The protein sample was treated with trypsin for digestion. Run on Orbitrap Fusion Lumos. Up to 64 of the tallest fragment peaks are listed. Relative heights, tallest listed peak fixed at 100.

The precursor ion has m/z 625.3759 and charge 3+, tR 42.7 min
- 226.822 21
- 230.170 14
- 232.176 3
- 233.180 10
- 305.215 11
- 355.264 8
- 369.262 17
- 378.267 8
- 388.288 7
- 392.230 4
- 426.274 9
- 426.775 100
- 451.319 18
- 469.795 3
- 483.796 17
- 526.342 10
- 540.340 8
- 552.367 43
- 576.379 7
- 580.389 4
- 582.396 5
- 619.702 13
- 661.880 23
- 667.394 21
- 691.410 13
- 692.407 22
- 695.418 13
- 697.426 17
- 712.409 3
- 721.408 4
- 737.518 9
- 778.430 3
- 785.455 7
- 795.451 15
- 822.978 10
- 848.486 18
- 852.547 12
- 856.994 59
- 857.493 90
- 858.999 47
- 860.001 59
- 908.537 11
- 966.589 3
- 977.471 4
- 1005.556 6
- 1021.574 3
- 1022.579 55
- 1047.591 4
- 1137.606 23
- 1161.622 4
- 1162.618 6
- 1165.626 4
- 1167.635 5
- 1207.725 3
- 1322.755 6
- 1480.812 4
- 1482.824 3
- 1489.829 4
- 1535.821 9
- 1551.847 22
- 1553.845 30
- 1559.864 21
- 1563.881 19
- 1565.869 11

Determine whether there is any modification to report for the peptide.
Yes (a TMTpro tag on the N-terminus, a TMTpro tag on K1, deamidation on N2 and a TMTpro tag on K8).

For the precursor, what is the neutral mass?
Result 1873.106 Da; calc: (m/z − 1.00728) × 3.

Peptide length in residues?
Length: 8 residues.

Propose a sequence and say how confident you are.
1. [+304.2071]-K[+304.2071]N[+0.9840]NLQDTK[+304.2071] (prob. 0.99)

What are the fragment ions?
y1 = 451.319; y2 = 552.367; y3 = 667.394; y4 = 795.451; y5 = 908.537; y6 = 1022.579; y7 = 1137.606; b1 = 737.518; b1^2 = 369.262; b2 = 852.547; b2^2 = 426.775; b3 = 966.589; b3^2 = 483.796; b4^2 = 540.340; b5 = 1207.725; b6 = 1322.755; b6^2 = 661.880; b7^2 = 712.409; y4-NH3 = 778.430; y6-NH3 = 1005.556; precursor-NH3^3 = 619.702; tag ion = 305.215